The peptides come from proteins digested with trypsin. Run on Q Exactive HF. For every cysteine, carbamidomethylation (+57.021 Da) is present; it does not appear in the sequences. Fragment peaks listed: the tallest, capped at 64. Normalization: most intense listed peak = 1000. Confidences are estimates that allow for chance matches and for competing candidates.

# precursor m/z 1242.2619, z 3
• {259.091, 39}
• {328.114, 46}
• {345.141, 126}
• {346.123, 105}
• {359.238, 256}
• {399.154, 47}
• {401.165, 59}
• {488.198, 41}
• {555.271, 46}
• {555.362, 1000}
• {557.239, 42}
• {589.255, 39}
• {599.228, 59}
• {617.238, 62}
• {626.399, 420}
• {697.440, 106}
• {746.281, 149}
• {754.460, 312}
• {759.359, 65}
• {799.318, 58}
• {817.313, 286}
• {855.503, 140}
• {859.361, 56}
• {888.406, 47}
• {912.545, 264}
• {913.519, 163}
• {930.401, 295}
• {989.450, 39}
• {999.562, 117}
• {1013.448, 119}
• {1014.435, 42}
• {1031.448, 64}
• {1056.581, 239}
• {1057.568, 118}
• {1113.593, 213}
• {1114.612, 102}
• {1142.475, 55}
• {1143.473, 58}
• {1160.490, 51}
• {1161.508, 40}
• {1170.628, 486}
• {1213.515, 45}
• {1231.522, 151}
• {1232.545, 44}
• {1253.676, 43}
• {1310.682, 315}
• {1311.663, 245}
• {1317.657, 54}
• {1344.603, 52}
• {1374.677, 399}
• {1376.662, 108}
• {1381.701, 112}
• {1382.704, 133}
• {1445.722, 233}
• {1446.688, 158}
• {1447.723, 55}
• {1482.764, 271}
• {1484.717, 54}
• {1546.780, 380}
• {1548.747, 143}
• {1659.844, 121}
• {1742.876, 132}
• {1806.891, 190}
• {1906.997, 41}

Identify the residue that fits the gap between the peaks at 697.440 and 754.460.
Taking the difference yields 57.020, in agreement with glycine (G), residue mass 57.021.

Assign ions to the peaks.
359.238,y3
555.362,y5
626.399,y6
697.440,y7
754.460,y8
855.503,y9
999.562,y11
1056.581,y12
1113.593,y13
1170.628,y14
1317.657,y15
1374.677,y16
1445.722,y17
1546.780,y18
1659.844,y19
1806.891,y20
401.165,b4
488.198,b5
617.238,b6
746.281,b7
817.313,b8
930.401,b9
1031.448,b10
1160.490,b11
1231.522,b12
1344.603,b13
1310.682,y16-CH4SO
1482.764,y18-CH4SO
599.228,b6-H2O
799.318,b8-H2O
1013.448,b10-H2O
1142.475,b11-H2O
1213.515,b12-H2O
259.091,int. EE
328.114,int. EES-H2O
345.141,int. TGAD
346.123,int. EES
1143.473,b11-H2O M+1

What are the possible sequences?
AAEESEEALTEALTGADMVFITAGM(ox)GGGSGTGAAPVIAR
Probability correct: 99%
Alternative assignments: none

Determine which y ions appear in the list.
y3, y5, y6, y7, y8, y9, y11, y12, y13, y14, y15, y16, y17, y18, y19 and y20.

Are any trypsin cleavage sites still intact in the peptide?
No missed sites.